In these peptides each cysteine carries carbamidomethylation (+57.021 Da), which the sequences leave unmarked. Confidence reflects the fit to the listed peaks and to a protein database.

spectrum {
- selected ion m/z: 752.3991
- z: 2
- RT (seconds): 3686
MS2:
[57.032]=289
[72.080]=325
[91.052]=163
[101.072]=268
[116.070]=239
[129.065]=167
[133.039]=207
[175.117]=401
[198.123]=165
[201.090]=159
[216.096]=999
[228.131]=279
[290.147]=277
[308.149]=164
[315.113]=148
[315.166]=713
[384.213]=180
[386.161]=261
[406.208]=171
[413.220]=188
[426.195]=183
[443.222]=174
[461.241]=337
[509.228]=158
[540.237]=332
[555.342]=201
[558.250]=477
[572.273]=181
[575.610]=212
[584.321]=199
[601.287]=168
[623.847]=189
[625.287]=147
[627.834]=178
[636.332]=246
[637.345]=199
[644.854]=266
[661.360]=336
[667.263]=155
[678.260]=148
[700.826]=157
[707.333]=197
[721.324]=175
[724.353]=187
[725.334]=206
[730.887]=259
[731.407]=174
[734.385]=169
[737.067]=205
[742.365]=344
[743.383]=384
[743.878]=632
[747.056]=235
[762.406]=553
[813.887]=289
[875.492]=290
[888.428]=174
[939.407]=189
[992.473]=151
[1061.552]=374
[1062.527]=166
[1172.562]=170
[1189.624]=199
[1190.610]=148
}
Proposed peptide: TNVQDALTSIK(+43.01)DR
Probability: 0.90
Runners-up: none
Theoretical neutral mass: 1502.7689 Da; Explained intensity: 55%; Bond coverage: 10 of 12; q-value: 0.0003; From protein: Peptide chain release factor subunit 1 (erf1, I3R1D6); Location: 69-81; Species: Haloferax mediterranei; Measured neutral mass: 1502.784 Da; Residues the ladder does not order: T1-N2, S9-I10
Assigned peaks: {"immonium V": 72.080, "immonium Q": 101.072, "y1": 175.117, "b2": 216.096, "int(VQ)": 228.131, "y2": 290.147, "b3": 315.166, "b4-NH3": 426.195, "b4": 443.222, "y3": 461.241, "b5-H2O": 540.237, "b5": 558.250, "y11-NH3 2+": 636.332, "y11 2+": 644.854, "y5": 661.360, "b7-H2O": 724.353, "b7-NH3": 725.334, "b7": 742.365, "precursor-H2O 2+": 743.383, "precursor-NH3 2+": 743.878, "y6": 762.406, "y7": 875.492, "y9": 1061.552, "y10-NH3": 1172.562, "y10": 1189.624}

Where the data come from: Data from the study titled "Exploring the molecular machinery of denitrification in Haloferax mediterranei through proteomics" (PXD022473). organism=Haloferax mediterranei ATCC 33500. Sample conditions: strain: R-4 (ATCC 33500); material: membrane fraction (detergent micelles); genotype: wild type; treatment: anaerobic with 50 mM nitrate (denitrifying); time: 6 days anaerobic incubation; medium: 20% salt water with 0.5% yeast extract; extract: Triton X-100 solubilised membrane proteins; method: reversed-phase peptide LC, positive ESI QTOF, Auto MS/MS. Proteins were proteolysed with trypsin. Frag. method: CID.